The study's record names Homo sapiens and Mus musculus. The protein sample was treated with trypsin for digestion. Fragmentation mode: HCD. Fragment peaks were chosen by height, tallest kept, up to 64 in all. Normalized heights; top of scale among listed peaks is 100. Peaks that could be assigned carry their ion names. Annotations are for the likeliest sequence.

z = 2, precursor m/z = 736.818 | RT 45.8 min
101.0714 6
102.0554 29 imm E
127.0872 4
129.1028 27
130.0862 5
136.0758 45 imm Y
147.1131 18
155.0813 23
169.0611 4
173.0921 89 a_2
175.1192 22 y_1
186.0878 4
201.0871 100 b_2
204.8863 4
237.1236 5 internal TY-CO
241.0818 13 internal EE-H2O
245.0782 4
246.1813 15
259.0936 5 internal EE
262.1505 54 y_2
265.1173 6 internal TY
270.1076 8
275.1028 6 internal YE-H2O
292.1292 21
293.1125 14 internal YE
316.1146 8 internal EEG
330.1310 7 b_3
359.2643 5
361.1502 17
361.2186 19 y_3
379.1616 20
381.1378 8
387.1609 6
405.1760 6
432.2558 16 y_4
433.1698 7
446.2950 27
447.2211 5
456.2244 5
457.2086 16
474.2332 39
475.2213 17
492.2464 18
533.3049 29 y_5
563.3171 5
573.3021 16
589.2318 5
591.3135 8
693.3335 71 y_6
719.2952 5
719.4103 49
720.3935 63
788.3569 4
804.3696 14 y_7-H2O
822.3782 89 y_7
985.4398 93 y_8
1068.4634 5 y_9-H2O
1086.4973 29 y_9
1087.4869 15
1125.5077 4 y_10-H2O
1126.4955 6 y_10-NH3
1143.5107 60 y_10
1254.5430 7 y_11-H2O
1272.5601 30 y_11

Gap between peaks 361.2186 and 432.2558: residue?
The peaks are 71.0372 apart, matching alanine (A) with residue mass 71.0371.

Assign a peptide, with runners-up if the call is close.
- AEEGTYEC[Carbamidomethyl]TAVSR | very strong, 99%

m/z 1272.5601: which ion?
Peak m/z 1272.5601 -> y_11: the last 11 residues (EGTYECTAVSR), charge 1+.

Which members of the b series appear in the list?
b2 and b3.